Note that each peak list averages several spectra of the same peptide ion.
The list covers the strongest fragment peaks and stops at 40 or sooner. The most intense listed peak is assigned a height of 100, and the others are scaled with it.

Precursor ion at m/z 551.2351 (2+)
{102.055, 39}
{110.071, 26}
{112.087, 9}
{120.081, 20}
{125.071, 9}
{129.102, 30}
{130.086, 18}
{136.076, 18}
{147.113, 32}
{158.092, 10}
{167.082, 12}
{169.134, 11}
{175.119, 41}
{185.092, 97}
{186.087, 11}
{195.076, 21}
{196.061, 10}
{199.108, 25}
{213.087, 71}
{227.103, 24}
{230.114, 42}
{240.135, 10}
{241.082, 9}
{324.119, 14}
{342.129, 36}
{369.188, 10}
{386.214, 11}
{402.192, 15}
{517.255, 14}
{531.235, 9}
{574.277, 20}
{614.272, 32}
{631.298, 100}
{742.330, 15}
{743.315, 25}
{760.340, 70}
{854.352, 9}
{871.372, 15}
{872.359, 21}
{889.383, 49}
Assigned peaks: y2 (230.114) | y3 (386.214) | y4 (517.255) | y5 (574.277) | y6 (631.298) | y7 (760.340) | y8 (889.383) | b2 (213.087) | b3 (342.129) | b8 (872.359) | y3-NH3 (369.188) | y6-NH3 (614.272) | y7-H2O (742.330) | y7-NH3 (743.315) | y8-H2O (871.372) | b2-H2O (195.076) | b3-H2O (324.119) | b8-H2O (854.352) | a2 (185.092) | int PE-CO (199.108) | int PE (227.103) | int GGMR (402.192) | Imm-E (102.055) | Imm-R-NH3 (112.087)
Interpretation: DPEEGGMRPN
Conf.: 99%
Share of listed intensity explained: 74%; Bonds covered: 7 of 9

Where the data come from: Sample origin: Escherichia coli. Precursor fragmentation: HCD.